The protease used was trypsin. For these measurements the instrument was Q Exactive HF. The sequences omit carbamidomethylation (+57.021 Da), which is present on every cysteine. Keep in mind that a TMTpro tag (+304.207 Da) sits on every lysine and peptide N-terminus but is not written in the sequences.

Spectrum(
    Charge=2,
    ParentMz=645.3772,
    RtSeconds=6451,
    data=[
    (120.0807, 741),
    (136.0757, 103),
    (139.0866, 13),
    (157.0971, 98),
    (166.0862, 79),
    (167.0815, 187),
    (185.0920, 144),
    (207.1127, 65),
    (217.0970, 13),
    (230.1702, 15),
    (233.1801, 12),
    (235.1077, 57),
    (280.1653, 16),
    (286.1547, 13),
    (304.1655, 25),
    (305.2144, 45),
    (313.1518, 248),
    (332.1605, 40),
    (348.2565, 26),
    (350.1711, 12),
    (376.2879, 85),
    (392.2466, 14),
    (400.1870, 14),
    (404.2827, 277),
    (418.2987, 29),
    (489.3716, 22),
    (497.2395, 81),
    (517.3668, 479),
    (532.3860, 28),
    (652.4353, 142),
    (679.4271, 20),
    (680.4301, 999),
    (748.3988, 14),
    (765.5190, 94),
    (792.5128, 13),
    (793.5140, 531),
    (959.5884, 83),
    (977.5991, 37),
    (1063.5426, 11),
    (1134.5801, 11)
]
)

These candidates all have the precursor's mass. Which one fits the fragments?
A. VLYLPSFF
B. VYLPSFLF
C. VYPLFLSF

Candidate A. Count of matched b and y ions: 9 for A, 3 for B and 2 for C.

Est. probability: 0.99
Fragment assignments:
120.08,F immonium
136.08,Y immonium
157.10,PS-CO internal
166.09,y1
167.08,PS-H2O internal
185.09,PS internal
207.11,SF-CO internal
217.10,SF-H2O internal
235.11,SF internal
305.21,whole tag
313.15,y2
332.16,PSF internal
376.29,a1
400.19,y3
404.28,b1
489.37,a2
497.24,y4
517.37,b2
652.44,a3
680.43,b3
765.52,a4
793.51,b4
959.59,b6-H2O
977.60,b6